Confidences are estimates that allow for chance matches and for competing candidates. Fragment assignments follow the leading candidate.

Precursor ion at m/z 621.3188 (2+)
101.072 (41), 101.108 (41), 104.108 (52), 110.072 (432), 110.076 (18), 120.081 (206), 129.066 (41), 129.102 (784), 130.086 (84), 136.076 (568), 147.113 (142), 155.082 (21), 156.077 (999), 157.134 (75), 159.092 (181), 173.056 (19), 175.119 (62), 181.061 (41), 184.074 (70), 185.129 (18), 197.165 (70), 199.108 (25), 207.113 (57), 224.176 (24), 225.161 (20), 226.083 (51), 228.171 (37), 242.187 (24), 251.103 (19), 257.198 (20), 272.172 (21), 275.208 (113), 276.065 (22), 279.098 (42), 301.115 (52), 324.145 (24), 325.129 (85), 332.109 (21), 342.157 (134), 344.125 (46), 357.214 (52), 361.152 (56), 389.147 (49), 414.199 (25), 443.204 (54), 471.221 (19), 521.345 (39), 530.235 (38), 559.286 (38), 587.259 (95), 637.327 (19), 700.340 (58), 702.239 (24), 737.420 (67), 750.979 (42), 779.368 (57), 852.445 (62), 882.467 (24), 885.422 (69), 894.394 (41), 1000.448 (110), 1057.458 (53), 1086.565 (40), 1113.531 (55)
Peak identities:
ion	m/z
imm. Q	101.07
a1	101.11
imm. H	110.07
y1	156.08
imm. W	159.09
int DG	173.06
b2-18	224.18
b2-17	225.16
b2	242.19
int DGQ	301.12
y2-18	324.15
y2	342.16
b3	357.21
int LDGQ	414.20
y3	443.20
y4	530.24
y5	587.26
y6	700.34
b9-18	882.47
y8	885.42
y9	1000.45
b10	1086.57
y10	1113.53
Best match: KLDGQLGSTWH 99%
Elemental formula: C55H84N16O17
Theoretical neutral mass: 1240.6200 Da
Precursor mass error: +2.4 ppm
Explained intensity: 44%
Backbone bonds with an ion: 9 of 10
Termini: one end was not made by the enzyme

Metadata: The material is from Macrostomum lignano. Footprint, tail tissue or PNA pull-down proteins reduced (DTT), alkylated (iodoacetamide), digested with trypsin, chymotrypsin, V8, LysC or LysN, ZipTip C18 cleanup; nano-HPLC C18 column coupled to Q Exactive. Recorded for this sample: strain: DV1; material: tail tissue; extract: deglycosylated. The protein sample was treated with trypsin for digestion. Instrument = Q Exactive; fragmentation = HCD.